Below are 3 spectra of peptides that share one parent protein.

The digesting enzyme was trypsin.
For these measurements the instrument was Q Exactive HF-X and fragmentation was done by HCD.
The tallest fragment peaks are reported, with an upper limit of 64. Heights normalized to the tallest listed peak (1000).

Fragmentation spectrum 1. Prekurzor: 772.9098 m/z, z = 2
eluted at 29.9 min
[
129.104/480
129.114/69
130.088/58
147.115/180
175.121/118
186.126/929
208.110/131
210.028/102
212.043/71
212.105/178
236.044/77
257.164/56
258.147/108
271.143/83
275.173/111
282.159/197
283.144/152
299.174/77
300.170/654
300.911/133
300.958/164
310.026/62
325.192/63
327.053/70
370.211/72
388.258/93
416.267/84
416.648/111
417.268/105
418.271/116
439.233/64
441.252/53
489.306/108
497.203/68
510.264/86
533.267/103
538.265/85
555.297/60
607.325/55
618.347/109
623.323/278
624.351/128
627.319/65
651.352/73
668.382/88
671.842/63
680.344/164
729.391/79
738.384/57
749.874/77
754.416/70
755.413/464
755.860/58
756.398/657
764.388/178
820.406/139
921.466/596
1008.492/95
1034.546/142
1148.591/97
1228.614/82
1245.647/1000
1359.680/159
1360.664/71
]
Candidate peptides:
1. GKNPNITSDETLQK (confidence 99%)
Fragment matches:
[
129.104/480 <y1-H2O>
129.114/69 <unknown>
130.088/58 <y1-NH3>
147.115/180 <y1>
175.121/118 <unknown>
186.126/929 <b2>
208.110/131 <unknown>
210.028/102 <unknown>
212.043/71 <unknown>
212.105/178 <int(NP)>
236.044/77 <unknown>
257.164/56 <y2-H2O>
258.147/108 <y2-NH3>
271.143/83 <unknown>
275.173/111 <y2>
282.159/197 <b3-H2O>
283.144/152 <b3-NH3>
299.174/77 <unknown>
300.170/654 <b3>
300.911/133 <unknown>
300.958/164 <unknown>
310.026/62 <unknown>
325.192/63 <int(PNI)>
327.053/70 <unknown>
370.211/72 <unknown>
388.258/93 <y3>
416.267/84 <unknown>
416.648/111 <unknown>
417.268/105 <unknown>
418.271/116 <unknown>
439.233/64 <int(NPNI)>
441.252/53 <unknown>
489.306/108 <y4>
497.203/68 <unknown>
510.264/86 <unknown>
533.267/103 <unknown>
538.265/85 <unknown>
555.297/60 <unknown>
607.325/55 <b6-NH3>
618.347/109 <y5>
623.323/278 <y11 2+>
624.351/128 <b6>
627.319/65 <b12-NH3 2+>
651.352/73 <unknown>
668.382/88 <unknown>
671.842/63 <y12-NH3 2+>
680.344/164 <y12 2+>
729.391/79 <unknown>
738.384/57 <unknown>
749.874/77 <unknown>
754.416/70 <unknown>
755.413/464 <unknown>
755.860/58 <unknown>
756.398/657 <unknown>
764.388/178 <precursor-NH3 2+>
820.406/139 <y7>
921.466/596 <y8>
1008.492/95 <unknown>
1034.546/142 <y9>
1148.591/97 <y10>
1228.614/82 <y11-NH3>
1245.647/1000 <y11>
1359.680/159 <y12>
1360.664/71 <unknown>
]

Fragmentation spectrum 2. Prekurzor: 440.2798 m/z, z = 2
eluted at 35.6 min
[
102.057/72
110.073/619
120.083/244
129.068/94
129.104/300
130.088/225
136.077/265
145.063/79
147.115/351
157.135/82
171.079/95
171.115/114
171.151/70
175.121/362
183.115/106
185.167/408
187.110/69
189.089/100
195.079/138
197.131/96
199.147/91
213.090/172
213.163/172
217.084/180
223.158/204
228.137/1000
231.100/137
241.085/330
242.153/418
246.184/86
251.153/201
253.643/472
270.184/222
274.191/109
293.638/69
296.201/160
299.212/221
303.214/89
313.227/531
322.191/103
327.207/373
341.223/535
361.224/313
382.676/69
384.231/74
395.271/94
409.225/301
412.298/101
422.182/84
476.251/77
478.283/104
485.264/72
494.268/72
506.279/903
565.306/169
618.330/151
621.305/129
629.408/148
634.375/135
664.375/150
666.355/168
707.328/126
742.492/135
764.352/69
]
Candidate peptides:
1. HLNIVGVK (confidence 99%)
Fragment matches:
[
102.057/72 <unknown>
110.073/619 <Imm-H>
120.083/244 <unknown>
129.068/94 <unknown>
129.104/300 <y1-H2O>
130.088/225 <y1-NH3>
136.077/265 <unknown>
145.063/79 <unknown>
147.115/351 <y1>
157.135/82 <unknown>
171.079/95 <unknown>
171.115/114 <unknown>
171.151/70 <unknown>
175.121/362 <unknown>
183.115/106 <unknown>
185.167/408 <unknown>
187.110/69 <unknown>
189.089/100 <unknown>
195.079/138 <unknown>
197.131/96 <unknown>
199.147/91 <unknown>
213.090/172 <unknown>
213.163/172 <unknown>
217.084/180 <unknown>
223.158/204 <a2>
228.137/1000 <unknown>
231.100/137 <unknown>
241.085/330 <unknown>
242.153/418 <unknown>
246.184/86 <y2>
251.153/201 <b2>
253.643/472 <unknown>
270.184/222 <unknown>
274.191/109 <unknown>
293.638/69 <unknown>
296.201/160 <unknown>
299.212/221 <unknown>
303.214/89 <unknown>
313.227/531 <unknown>
322.191/103 <unknown>
327.207/373 <unknown>
341.223/535 <unknown>
361.224/313 <unknown>
382.676/69 <unknown>
384.231/74 <unknown>
395.271/94 <unknown>
409.225/301 <unknown>
412.298/101 <unknown>
422.182/84 <unknown>
476.251/77 <unknown>
478.283/104 <b4>
485.264/72 <unknown>
494.268/72 <unknown>
506.279/903 <unknown>
565.306/169 <unknown>
618.330/151 <unknown>
621.305/129 <unknown>
629.408/148 <y6>
634.375/135 <b6>
664.375/150 <unknown>
666.355/168 <unknown>
707.328/126 <unknown>
742.492/135 <y7>
764.352/69 <unknown>
]

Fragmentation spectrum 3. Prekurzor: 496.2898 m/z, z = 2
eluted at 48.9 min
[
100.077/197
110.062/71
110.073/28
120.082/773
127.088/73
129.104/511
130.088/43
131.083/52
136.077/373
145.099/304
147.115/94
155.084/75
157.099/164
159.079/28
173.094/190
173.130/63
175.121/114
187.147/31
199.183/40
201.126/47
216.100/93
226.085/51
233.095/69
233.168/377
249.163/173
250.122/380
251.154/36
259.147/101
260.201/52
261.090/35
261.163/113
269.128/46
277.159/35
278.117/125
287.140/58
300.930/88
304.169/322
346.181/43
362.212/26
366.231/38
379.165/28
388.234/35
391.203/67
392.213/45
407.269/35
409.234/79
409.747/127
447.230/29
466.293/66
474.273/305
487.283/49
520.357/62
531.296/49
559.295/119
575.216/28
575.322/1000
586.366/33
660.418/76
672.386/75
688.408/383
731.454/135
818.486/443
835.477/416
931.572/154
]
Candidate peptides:
1. GVFITGLER (confidence 99%)
Fragment matches:
[
100.077/197 <unknown>
110.062/71 <unknown>
110.073/28 <unknown>
120.082/773 <Imm-F>
127.088/73 <unknown>
129.104/511 <a2>
130.088/43 <unknown>
131.083/52 <int(TG-CO)>
136.077/373 <unknown>
145.099/304 <unknown>
147.115/94 <unknown>
155.084/75 <unknown>
157.099/164 <b2>
159.079/28 <int(TG)>
173.094/190 <unknown>
173.130/63 <unknown>
175.121/114 <y1>
187.147/31 <unknown>
199.183/40 <unknown>
201.126/47 <unknown>
216.100/93 <unknown>
226.085/51 <unknown>
233.095/69 <unknown>
233.168/377 <int(FI-CO)>
249.163/173 <unknown>
250.122/380 <unknown>
251.154/36 <unknown>
259.147/101 <unknown>
260.201/52 <unknown>
261.090/35 <unknown>
261.163/113 <int(FI)>
269.128/46 <unknown>
277.159/35 <unknown>
278.117/125 <unknown>
287.140/58 <y2-NH3>
300.930/88 <unknown>
304.169/322 <b3>
346.181/43 <unknown>
362.212/26 <int(FIT)>
366.231/38 <unknown>
379.165/28 <unknown>
388.234/35 <unknown>
391.203/67 <unknown>
392.213/45 <unknown>
407.269/35 <unknown>
409.234/79 <y7-H2O 2+>
409.747/127 <unknown>
447.230/29 <unknown>
466.293/66 <unknown>
474.273/305 <y4>
487.283/49 <precursor-H2O 2+>
520.357/62 <unknown>
531.296/49 <unknown>
559.295/119 <unknown>
575.216/28 <unknown>
575.322/1000 <b6>
586.366/33 <unknown>
660.418/76 <a7>
672.386/75 <unknown>
688.408/383 <b7>
731.454/135 <unknown>
818.486/443 <unknown>
835.477/416 <y7>
931.572/154 <unknown>
]

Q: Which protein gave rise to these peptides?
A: BglG family transcription antiterminator (KII88_03075, A0AB35FYU0, Leuconostoc gelidum).

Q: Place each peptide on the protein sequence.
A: GVFITGLER (154-162), GKNPNITSDETLQK (287-300), HLNIVGVK (430-437).

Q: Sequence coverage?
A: Coverage: 31 of 665 residues, 5%.